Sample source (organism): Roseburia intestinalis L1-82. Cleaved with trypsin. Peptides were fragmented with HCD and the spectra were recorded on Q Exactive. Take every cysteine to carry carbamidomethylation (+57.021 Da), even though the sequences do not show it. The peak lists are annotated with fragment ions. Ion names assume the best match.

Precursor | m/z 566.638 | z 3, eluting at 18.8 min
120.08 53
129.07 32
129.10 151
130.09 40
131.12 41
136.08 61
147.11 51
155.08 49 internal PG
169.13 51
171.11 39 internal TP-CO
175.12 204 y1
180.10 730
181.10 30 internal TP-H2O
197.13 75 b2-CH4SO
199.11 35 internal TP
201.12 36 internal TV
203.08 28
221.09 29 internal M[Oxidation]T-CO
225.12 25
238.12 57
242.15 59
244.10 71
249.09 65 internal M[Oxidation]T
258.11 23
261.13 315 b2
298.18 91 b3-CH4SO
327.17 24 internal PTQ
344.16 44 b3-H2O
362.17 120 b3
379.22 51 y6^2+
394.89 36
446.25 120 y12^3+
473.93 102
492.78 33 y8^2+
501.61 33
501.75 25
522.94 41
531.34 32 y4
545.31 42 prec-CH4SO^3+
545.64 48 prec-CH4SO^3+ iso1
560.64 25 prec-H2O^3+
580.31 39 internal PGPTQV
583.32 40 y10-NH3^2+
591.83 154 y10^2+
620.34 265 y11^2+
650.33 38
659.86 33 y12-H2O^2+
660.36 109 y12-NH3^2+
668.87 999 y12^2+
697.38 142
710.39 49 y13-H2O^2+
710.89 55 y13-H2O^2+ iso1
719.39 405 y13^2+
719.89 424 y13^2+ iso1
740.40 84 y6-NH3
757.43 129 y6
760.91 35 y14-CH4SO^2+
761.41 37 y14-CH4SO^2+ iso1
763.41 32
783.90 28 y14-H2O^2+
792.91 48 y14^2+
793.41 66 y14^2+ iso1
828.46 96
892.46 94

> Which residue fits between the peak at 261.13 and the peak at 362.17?
The residue matching the gap of 101.04 is threonine (T), residue mass 101.05.

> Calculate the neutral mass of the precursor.
Neutral mass = 3 × (m/z − 1.00728) = 1696.892 Da.

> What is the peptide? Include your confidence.
  IM[Oxidation]TPGPTQVPETVRR (99%)